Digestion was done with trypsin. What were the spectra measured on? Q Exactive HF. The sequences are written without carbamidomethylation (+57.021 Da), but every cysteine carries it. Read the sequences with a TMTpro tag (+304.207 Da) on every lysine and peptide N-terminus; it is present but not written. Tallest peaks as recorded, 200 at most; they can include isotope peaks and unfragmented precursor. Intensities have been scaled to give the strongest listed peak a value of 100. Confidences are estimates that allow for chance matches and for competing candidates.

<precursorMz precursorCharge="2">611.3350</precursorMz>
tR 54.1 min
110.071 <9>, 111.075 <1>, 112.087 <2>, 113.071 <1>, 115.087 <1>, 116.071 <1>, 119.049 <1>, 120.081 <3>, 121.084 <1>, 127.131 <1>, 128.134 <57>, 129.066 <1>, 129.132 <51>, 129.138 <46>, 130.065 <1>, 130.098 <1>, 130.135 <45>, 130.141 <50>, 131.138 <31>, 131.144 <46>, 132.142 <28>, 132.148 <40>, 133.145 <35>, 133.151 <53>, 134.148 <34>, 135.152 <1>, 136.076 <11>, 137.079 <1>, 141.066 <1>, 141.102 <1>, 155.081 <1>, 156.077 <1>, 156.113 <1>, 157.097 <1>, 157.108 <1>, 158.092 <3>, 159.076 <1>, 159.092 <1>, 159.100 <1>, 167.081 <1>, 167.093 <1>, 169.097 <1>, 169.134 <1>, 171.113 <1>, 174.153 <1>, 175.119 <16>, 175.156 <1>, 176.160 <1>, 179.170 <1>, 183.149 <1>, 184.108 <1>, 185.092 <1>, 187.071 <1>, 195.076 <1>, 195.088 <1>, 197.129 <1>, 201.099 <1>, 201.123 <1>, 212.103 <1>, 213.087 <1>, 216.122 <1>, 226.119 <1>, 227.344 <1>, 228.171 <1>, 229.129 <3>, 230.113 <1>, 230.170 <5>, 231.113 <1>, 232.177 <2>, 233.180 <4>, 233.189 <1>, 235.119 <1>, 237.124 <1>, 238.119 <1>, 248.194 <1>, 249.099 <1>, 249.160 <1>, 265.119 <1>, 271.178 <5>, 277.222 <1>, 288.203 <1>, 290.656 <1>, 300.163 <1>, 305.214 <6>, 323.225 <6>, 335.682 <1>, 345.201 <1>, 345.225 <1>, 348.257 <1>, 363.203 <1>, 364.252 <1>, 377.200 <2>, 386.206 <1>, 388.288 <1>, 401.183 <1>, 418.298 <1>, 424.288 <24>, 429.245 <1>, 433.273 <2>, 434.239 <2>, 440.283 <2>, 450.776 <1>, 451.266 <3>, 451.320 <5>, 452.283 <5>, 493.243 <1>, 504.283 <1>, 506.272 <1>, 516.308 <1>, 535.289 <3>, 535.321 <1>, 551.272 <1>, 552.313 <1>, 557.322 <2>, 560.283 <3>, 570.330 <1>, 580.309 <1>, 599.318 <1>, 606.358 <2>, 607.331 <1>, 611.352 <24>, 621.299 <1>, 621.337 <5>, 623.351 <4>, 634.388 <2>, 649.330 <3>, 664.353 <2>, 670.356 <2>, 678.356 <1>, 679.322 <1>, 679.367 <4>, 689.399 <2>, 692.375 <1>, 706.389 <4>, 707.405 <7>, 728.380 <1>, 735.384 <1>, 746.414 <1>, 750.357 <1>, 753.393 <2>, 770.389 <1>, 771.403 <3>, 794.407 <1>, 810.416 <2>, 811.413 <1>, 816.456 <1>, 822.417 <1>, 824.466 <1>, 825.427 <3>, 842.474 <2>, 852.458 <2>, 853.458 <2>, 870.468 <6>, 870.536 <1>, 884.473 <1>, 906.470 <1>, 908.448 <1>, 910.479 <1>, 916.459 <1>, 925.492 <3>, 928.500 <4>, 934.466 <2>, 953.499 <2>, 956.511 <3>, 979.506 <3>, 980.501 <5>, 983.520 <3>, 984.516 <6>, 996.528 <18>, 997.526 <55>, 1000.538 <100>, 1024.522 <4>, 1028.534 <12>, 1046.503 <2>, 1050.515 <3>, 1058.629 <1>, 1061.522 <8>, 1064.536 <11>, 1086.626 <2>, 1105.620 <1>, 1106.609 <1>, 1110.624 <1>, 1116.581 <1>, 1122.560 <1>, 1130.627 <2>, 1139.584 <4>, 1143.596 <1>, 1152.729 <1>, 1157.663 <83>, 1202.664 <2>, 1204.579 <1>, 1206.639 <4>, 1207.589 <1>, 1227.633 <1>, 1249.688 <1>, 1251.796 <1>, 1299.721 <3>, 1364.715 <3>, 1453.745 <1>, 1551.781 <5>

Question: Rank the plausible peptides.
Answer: FM[Oxidation]ATYLR
Reliability: almost certain

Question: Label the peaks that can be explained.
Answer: 175.119 (y1), 288.203 (y2), 451.266 (y3), 552.313 (y4), 623.351 (y5), 770.389 (y6), 452.283 (b1), 599.318 (b2), 670.356 (b3), 771.403 (b4), 934.466 (b5), 157.108 (y1-H2O), 158.092 (y1-NH3), 271.178 (y2-NH3), 434.239 (y3-NH3), 535.289 (y4-NH3), 706.389 (y6-CH4SO), 535.321 (b2-CH4SO), 606.358 (b3-CH4SO), 707.405 (b4-CH4SO), 753.393 (b4-H2O), 870.468 (b5-CH4SO), 916.459 (b5-H2O), 424.288 (a1), 906.470 (a5), 112.087 (imm R-NH3), 120.081 (imm F), 136.076 (imm Y), 305.214 (cleaved tag), 127.131 (reporter), 128.134 (reporter), 129.132 (reporter), 129.138 (reporter), 130.135 (reporter), 130.141 (reporter), 131.138 (reporter), 131.144 (reporter), 132.142 (reporter), 132.148 (reporter), 133.145 (reporter), 133.151 (reporter), 134.148 (reporter), 135.152 (reporter), 121.084 (imm F isotope), 137.079 (imm Y isotope)